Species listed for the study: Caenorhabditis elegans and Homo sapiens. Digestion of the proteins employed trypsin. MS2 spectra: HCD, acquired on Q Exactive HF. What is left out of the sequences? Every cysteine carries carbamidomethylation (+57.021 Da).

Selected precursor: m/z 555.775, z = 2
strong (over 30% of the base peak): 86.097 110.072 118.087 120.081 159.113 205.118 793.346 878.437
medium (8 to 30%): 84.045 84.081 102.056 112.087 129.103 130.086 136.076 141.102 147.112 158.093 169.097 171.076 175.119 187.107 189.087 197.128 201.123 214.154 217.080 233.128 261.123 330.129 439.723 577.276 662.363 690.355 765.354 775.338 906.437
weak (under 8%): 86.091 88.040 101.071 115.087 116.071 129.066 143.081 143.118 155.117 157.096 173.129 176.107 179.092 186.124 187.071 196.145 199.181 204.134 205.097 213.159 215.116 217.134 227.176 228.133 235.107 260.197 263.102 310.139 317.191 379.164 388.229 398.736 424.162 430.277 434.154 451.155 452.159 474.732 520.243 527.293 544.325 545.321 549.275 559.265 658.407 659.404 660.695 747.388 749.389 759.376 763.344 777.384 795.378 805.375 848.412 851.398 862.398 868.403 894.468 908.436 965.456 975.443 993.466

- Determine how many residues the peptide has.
  10 residues long.

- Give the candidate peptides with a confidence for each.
  TDFREGSISV - firm, 99%

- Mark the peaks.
  m/z 84.045: immonium E-H2O
m/z 86.097: immonium L/I
m/z 88.040: immonium D
m/z 102.056: immonium E
m/z 112.087: immonium R-NH3
m/z 118.087: y1
m/z 120.081: immonium F
m/z 187.107: y2-H2O
m/z 189.087: a2
m/z 205.118: y2
m/z 217.080: b2
m/z 520.243: b4
m/z 747.388: y7
m/z 765.354: a7
m/z 775.338: b7-H2O
m/z 793.346: b7
m/z 878.437: a8
m/z 894.468: y8
m/z 906.437: b8
m/z 975.443: b9-H2O
m/z 993.466: b9

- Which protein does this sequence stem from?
  2-hydroxyacyl-CoA lyase 2 (T26C12.1, O61856, Caenorhabditis elegans), residues 631 to 640.